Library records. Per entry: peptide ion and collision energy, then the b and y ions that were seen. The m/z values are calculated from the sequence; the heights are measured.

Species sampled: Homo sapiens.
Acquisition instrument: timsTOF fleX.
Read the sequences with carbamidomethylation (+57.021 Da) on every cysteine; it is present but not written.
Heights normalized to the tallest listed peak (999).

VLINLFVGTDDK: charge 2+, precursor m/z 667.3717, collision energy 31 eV
326.244	999	b(3)
535.236	369	y(5)
553.371	154	b(5)
634.304	323	y(6)
700.439	577	b(6)
781.373	615	y(7)
799.508	330	b(7)
894.457	561	y(8)
1008.500	277	y(9)
1121.584	530	y(10)
1234.668	438	y(11)

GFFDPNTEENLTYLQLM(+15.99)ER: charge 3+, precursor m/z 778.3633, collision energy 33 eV
467.193	816	b(4)
692.340	464	y(5)
805.424	999	y(6)
933.949	886	y(15)++
968.487	169	y(7)
1069.535	619	y(8)

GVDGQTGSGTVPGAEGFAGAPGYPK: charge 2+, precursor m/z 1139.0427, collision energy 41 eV
561.303	915	y(5)
702.305	577	b(8)
760.399	549	y(8)
860.374	886	b(10)
959.443	999	b(11)
964.489	746	y(10)
1184.554	127	b(14)
1318.643	169	y(14)

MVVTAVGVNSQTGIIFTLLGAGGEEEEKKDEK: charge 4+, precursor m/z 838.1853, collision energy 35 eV
502.269	558	b(5)
601.338	568	b(6)
610.786	820	y(10)++
658.359	936	b(7)
674.815	641	y(12)++
703.326	558	y(13)++
757.428	242	b(8)
759.868	452	y(14)++
816.410	810	y(15)++
871.471	347	b(9)
940.468	337	y(17)++
997.010	799	y(18)++
1082.063	568	y(20)++
1086.561	421	b(11)
1132.586	999	y(21)++
1196.616	536	y(22)++
1244.630	294	b(13)

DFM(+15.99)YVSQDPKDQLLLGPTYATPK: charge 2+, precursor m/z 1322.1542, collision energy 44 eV
672.270	930	b(5)
834.436	999	y(8)
947.520	810	y(9)
1002.387	500	b(8)
1301.746	844	y(12)
1641.921	500	y(15)

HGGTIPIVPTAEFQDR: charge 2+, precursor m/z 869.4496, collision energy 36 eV
353.157	711	b(4)
466.241	999	b(5)
563.294	394	b(6)
565.273	984	y(4)
676.378	969	b(7)
775.446	500	b(8)
866.400	772	y(7)
963.453	620	y(8)
1062.521	651	y(9)
1272.658	318	y(11)
1385.742	288	y(12)

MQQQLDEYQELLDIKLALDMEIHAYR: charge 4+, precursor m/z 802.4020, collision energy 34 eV
260.106	603	b(2)
330.185	452	y(5)++
338.182	613	y(2)
388.165	528	b(3)
516.224	189	b(4)
517.740	716	y(8)++
546.278	434	y(4)
574.282	575	y(9)++
629.308	481	b(5)
659.362	264	y(5)
730.390	933	y(12)++
744.334	396	b(6)
788.405	85	y(6)
844.445	481	y(14)++
873.377	443	b(7)
900.987	999	y(15)++
957.529	358	y(16)++
1022.051	415	y(17)++
1036.440	377	b(8)
1086.080	490	y(18)++
1147.556	434	y(9)
1167.612	236	y(19)++
1218.594	330	y(10)
1289.646	528	y(21)++
1293.542	226	b(10)
1331.678	94	y(11)
1346.189	650	y(22)++

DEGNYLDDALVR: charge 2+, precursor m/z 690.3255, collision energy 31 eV
416.141	999	b(4)
573.336	196	y(5)
579.205	509	b(5)
688.362	637	y(6)
801.446	108	y(7)
964.510	411	y(8)
1078.553	421	y(9)
1205.532	323	b(11)